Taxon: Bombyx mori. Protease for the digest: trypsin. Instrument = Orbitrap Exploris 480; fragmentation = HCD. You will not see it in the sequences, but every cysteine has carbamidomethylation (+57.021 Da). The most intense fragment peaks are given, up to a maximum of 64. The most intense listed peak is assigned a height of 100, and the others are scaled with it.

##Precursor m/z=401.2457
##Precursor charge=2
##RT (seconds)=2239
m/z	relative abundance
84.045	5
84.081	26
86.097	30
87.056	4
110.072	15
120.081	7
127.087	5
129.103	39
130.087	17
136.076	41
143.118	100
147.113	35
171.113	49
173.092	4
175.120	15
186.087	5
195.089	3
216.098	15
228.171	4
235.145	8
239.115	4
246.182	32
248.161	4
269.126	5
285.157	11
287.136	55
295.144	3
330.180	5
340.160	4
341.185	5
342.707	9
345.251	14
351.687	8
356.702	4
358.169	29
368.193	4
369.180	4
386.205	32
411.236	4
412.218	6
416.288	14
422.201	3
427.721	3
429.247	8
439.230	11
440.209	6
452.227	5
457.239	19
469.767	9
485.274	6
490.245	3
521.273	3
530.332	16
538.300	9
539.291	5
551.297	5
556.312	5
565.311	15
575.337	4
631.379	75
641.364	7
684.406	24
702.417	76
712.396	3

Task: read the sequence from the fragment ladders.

Neutral precursor mass: 800.477 Da, from m/z 401.2457 at charge 2+.

The y ions, taken from the C-terminus, build up from water plus a proton (19.018):
y1 147.113: +128.095 = K
y2 246.182: +99.069 = V
y3 345.251: +99.069 = V
y4 416.288: +71.037 = A
y5 530.332: +114.044 = N
y6 631.379: +101.047 = T
y7 702.417: +71.038 = A
Remainder from the last y ion to MH+: 99.07 = V

b fragments, read from the N-terminus, starting with one proton (1.007):
b2 171.113: +170.106 = a gap (could be A + V, or G + L/I, in either order)
b4 386.205: +215.092 = a gap (could be N + T, or Q + S, in either order)
b5 457.239: +71.034 = A
b6 556.312: +99.073 = V
Step from the final b ion to the whole peptide (MH+ - H2O): 227.16 = a gap (could be K + V, in either order)

The peptide assignment is VATNAVVK, for which the calculated mass is 800.476 Da.

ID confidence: very high
Interpreted peaks:
* 84.08 = imm(K-NH3)
* 87.06 = imm(N)
* 129.10 = y1-H2O
* 130.09 = y1-NH3
* 143.12 = a2
* 147.11 = y1
* 171.11 = b2
* 173.09 = int. AT
* 186.09 = int. NA
* 216.10 = int. TN
* 228.17 = y2-H2O
* 246.18 = y2
* 269.13 = int. ATN-H2O
* 285.16 = int. NAV
* 287.14 = int. ATN
* 342.71 = y7-H2O^2
* 345.25 = y3
* 368.19 = b4-H2O
* 369.18 = b4-NH3
* 386.21 = b4
* 416.29 = y4
* 429.25 = a5
* 439.23 = b5-H2O
* 457.24 = b5
* 530.33 = y5
* 538.30 = b6-H2O
* 556.31 = b6
* 631.38 = y6
* 684.41 = y7-H2O
* 702.42 = y7